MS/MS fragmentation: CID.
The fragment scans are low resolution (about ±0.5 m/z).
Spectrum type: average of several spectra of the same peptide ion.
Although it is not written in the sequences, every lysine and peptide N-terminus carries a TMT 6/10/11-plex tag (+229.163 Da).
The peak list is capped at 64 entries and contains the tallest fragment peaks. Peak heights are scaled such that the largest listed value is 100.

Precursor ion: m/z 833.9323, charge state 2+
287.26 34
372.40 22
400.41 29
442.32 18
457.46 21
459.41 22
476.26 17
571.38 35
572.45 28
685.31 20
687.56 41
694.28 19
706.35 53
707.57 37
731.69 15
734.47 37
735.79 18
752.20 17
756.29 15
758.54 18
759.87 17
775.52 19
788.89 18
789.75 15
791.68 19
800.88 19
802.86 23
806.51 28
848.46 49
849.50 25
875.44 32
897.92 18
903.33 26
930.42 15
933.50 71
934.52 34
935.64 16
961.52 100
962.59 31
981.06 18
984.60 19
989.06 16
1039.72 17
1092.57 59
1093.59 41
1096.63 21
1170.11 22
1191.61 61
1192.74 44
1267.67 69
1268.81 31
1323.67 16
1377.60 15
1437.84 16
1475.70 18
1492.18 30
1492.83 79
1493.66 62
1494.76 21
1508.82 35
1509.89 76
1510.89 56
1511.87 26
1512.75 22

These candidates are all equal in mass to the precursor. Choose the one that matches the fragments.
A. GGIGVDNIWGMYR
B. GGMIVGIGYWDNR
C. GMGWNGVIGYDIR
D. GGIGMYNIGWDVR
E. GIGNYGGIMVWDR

E, peptide GIGNYGGIMVWDR. b and y ions matched: 4 for A, 5 for B, 4 for C, 5 for D and 17 for E.

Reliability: 99%
Peaks accounted for: 287.26 [b1], 372.40 [a2], 400.41 [b2], 457.46 [b3], 476.26 [y3], 571.38 [b4], 706.35 [y5], 734.47 [b5], 848.46 [b7], 849.50 [b7 M+1], 933.50 [y8], 934.52 [y8 M+1], 961.52 [b8], 962.59 [b8 M+1], 1092.57 [b9], 1093.59 [b9 M+1], 1096.63 [y9], 1191.61 [b10], 1192.74 [b10 M+1], 1267.67 [y11], 1268.81 [y11 M+1], 1475.70 [b12-NH3], 1492.83 [b12], 1493.66 [b12 M+1]